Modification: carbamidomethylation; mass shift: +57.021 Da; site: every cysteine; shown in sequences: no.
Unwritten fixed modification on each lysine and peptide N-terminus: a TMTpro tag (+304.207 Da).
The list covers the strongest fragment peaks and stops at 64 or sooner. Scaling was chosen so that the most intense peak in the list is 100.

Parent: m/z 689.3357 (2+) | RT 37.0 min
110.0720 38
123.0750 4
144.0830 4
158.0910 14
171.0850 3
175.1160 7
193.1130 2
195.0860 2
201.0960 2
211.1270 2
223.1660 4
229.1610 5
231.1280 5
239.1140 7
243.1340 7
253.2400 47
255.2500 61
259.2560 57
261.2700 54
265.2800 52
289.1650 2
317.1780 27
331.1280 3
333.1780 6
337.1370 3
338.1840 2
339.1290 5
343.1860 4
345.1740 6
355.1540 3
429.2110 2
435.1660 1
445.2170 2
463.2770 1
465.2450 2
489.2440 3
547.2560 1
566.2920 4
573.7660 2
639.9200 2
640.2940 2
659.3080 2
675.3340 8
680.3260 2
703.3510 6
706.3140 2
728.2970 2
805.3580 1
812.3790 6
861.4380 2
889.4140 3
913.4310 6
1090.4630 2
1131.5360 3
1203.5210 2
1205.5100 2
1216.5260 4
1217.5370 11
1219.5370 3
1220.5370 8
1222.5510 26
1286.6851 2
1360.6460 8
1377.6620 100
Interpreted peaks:
y1 +R: 175.1160
y3 +GG: 289.1650
y5 +AE: 489.2440
y6 +W: 675.3340
y7 +H: 812.3790
y8 +T: 913.4310
b1 +C: 465.2450
b2 +T: 566.2920
b3 +H: 703.3510
b4 +W: 889.4140
b4^2: 445.2170
b7^2 +AEG: 573.7660
y1-17: 158.0910
y4-17^2: 201.0960
a4: 861.4380
precursor-18^2: 680.3260
precursor: 1377.6620
imm. H: 110.0720
Shortlist:
- CTHWAEGGR: 0.99
Chemical formula: C52[13C]7H89N17[15N]2O17S | Theoretical neutral mass: 1376.6580 Da | Explained intensity: 31% | Cleavages seen: 7 of 8 | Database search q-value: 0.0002 | Precursor neutral mass: 1376.657 Da | Residues whose order the peaks leave open: A5-E6

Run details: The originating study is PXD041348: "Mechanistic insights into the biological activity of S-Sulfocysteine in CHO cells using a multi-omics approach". The sample was prepared from Cricetulus griseus. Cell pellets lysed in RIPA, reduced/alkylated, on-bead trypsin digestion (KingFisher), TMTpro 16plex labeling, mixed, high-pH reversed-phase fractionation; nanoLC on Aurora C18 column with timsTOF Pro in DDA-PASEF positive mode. Sample details: run type: fraction series; strain: CHO-K1 GS; material: cells; extract: tryptic peptides, high pH reversed-phase fraction; fraction: fraction 2. Digestion of the proteins employed trypsin. Acquisition was done on timsTOF Pro.